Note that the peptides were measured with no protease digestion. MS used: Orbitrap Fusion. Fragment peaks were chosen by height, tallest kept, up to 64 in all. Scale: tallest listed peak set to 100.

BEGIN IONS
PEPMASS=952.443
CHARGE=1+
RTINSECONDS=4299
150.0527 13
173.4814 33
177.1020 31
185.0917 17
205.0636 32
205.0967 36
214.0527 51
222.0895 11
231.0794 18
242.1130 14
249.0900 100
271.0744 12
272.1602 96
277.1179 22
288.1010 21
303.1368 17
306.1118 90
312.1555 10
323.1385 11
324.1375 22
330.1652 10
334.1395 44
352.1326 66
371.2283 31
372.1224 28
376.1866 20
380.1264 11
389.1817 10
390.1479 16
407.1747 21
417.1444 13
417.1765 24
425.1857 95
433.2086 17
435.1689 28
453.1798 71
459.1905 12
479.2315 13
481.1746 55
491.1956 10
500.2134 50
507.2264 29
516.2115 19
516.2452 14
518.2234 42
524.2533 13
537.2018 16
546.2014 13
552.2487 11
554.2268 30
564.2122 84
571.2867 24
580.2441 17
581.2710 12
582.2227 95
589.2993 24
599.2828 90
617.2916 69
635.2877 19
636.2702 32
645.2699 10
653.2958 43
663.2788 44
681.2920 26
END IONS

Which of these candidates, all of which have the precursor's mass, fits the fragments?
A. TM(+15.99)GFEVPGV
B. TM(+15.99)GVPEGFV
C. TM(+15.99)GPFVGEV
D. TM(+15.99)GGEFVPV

A

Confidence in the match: 0.99
Fragment ions:
mz,ion
185.0917,b2-CH4SO
242.1130,b3-CH4SO
249.0900,b2
272.1602,y3
306.1118,b3
334.1395,int. GFE
352.1326,int. M(+15.99)GF
371.2283,y4
376.1866,int. FEV
389.1817,b4-CH4SO
425.1857,a4
433.2086,int. GFEV
435.1689,b4-H2O
453.1798,b4
481.1746,int. M(+15.99)GFE
518.2234,b5-CH4SO
554.2268,a5
564.2122,b5-H2O
582.2227,b5
617.2916,b6-CH4SO
653.2958,a6
663.2788,b6-H2O
681.2920,b6